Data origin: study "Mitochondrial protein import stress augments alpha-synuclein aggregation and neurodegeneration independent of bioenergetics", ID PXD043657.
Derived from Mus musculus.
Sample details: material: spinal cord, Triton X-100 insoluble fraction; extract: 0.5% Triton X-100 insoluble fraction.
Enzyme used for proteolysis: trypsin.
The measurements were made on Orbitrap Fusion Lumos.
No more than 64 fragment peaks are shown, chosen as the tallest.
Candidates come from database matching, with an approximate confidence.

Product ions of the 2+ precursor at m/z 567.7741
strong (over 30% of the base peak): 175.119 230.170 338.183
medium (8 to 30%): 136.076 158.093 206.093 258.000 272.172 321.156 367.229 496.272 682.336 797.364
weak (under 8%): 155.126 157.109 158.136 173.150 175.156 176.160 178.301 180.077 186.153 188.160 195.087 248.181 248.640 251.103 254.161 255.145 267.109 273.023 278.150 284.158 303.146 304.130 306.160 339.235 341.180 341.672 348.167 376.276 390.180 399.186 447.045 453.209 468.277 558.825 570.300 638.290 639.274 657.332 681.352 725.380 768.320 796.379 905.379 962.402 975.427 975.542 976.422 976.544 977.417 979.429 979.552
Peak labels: Imm-Y at 136.076; y(1)-18 at 157.109; y(1)-17 at 158.093; y(1) at 175.119; cleaved tag at 230.170; y(2)-17 at 321.156; y(2) at 338.183; a(1) at 339.235; b(4)^2+ at 341.672; b(1) at 367.229; b(5)-18^2+ at 390.180; b(5)^2+ at 399.186; y(3) at 453.209; a(2) at 468.277; b(2) at 496.272; y(5) at 639.274; b(4) at 682.336; y(6) at 768.320; b(5) at 797.364
Call: [TMT6plex]-HEAN[Deamidated]DYR (probable, 95%)
Formula: C45[13C]4H72N13[15N]O17
Calculated mass: 1133.5304 Da
Explained intensity: 67%
Backbone bonds with an ion: 5 of 6
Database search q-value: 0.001
Organism: Mus musculus
Neutral mass: 1133.534 Da
Order not fixed by the main ion series: A3-N4